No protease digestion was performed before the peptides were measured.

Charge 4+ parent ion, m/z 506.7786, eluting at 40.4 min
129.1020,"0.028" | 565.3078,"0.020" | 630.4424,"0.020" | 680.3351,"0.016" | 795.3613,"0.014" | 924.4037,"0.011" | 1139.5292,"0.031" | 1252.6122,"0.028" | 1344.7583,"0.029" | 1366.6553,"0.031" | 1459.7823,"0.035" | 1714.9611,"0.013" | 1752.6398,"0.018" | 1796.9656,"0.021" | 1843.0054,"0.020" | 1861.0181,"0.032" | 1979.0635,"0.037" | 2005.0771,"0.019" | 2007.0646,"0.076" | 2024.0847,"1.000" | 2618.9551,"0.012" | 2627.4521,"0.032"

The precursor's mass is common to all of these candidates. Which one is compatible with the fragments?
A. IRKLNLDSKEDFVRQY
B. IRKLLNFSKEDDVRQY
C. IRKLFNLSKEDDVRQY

C. Tally of matched b and y ions: 4 for A, 9 for B and 11 for C.

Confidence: almost certain
Identified fragments:
p 2024.0847
b12 1459.7823
y11 1366.6553
y9 1139.5292
b11 1344.7583
y10 1252.6122
b15 1843.0054
y4 565.3078
y5 680.3351
y6 795.3613
b14 1714.9611
y7 924.4037